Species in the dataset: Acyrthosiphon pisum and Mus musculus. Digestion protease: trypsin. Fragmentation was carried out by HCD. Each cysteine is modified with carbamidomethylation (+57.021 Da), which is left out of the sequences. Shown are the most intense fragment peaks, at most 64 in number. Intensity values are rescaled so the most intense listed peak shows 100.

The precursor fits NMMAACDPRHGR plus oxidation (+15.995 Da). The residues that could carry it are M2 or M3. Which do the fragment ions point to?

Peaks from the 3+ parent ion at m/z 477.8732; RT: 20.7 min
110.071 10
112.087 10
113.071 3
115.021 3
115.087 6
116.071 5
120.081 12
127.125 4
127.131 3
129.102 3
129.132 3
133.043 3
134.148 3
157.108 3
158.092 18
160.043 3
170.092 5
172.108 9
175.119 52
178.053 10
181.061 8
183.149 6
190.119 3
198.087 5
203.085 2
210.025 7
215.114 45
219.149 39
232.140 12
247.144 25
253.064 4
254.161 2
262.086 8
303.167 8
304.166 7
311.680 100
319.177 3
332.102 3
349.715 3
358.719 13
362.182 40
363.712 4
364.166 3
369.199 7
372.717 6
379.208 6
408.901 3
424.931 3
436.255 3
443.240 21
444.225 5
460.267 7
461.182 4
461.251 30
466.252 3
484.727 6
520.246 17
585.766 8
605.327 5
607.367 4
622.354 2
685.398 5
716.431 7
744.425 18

M2 is the site: NM(+15.99)MAACDPRHGR. Take b_2 at 262.086 and y_10²⁺ at 585.766: this evidence fits M2 and not M3.

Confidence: 98%
Peak annotations: 110.071 imm H; 112.087 imm R-NH3; 133.043 imm C(cam); 157.108 y_1-H2O; 158.092 y_1-NH3; 175.119 y_1; 198.087 b_2-CH4SO; 203.085 internal MA; 215.114 y_2-NH3; 232.140 y_2; 254.161 internal PR; 262.086 b_2; 303.167 y_5-NH3²⁺; 311.680 y_5²⁺; 369.199 y_3; 484.727 y_8²⁺; 520.246 y_9²⁺; 585.766 y_10²⁺; 605.327 y_5-NH3; 622.354 y_5